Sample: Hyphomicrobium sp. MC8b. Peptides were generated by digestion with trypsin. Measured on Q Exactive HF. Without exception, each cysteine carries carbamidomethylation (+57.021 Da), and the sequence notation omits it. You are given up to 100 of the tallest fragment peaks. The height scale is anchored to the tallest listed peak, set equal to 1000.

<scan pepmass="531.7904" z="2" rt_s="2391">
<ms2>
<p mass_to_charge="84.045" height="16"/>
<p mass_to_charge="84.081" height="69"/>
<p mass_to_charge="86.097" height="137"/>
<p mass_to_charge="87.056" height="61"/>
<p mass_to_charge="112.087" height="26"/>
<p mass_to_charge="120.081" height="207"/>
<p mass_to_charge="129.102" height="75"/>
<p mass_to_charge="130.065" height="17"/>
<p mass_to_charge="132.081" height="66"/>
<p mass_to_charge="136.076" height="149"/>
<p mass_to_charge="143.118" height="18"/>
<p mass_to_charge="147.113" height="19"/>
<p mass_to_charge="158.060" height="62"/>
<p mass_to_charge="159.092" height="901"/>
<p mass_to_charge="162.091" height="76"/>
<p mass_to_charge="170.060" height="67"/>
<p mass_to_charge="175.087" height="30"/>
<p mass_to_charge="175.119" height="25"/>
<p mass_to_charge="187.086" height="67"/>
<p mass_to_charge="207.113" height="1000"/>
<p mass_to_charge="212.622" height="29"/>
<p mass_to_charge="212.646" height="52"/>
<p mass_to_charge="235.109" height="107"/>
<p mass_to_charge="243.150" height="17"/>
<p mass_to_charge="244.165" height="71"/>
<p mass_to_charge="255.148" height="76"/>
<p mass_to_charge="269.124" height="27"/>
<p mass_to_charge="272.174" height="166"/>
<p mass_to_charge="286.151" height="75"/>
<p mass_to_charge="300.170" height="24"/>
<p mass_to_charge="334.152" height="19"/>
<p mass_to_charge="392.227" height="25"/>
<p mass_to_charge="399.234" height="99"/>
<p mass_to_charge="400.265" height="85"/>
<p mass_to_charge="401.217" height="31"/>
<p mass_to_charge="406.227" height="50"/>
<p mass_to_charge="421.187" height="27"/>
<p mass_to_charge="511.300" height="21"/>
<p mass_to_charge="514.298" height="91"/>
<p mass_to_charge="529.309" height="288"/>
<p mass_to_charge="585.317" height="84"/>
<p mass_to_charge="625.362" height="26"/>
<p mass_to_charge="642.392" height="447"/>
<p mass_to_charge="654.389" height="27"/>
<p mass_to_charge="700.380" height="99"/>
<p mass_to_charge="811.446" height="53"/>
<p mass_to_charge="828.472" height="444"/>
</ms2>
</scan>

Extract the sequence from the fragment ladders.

The precursor, m/z 531.7904 with charge state 2+, has neutral mass 1061.566 Da.

y ladder from the C-terminus, baseline water + proton = 19.018:
y1 147.113: +128.095 = K
y2 244.165: +97.052 = P
y3 400.265: +156.100 = R
y4 529.309: +129.044 = E
y5 642.392: +113.083 = L/I
y6 828.472: +186.080 = W
Subtracting the last y ion from MH+: 234.10 = possibly A + Y, or F + S, or H + P

b series from the N-terminal end, starting value H+ (1.007):
b2 235.109: +234.102 = possibly A + Y, or F + S, or H + P
b3 421.187: +186.078 = W

Putting the steps together: [234.102]WLERPK. This is not a full sequence. I and L are not distinguished.

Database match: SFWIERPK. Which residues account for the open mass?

234.102 = SF (calculated 234.100)
Calculated mass 1061.566 Da; observed 1061.566 Da.

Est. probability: 99%
Identified fragments: 84.045 imm(E-18) | 84.081 imm(K-17) | 86.097 imm(L/I) | 112.087 imm(R-17) | 120.081 imm(F) | 129.102 y1-18 | 147.113 y1 | 159.092 imm(W) | 207.113 a2 | 235.109 b2 | 244.165 y2 | 272.174 WI-28 internal | 286.151 ER internal | 300.170 WI internal | 399.234 IER internal | 400.265 y3 | 406.227 y6-17^2+ | 421.187 b3 | 511.300 y4-18 | 529.309 y4 | 585.317 WIER internal | 625.362 y5-17 | 642.392 y5 | 811.446 y6-17 | 828.472 y6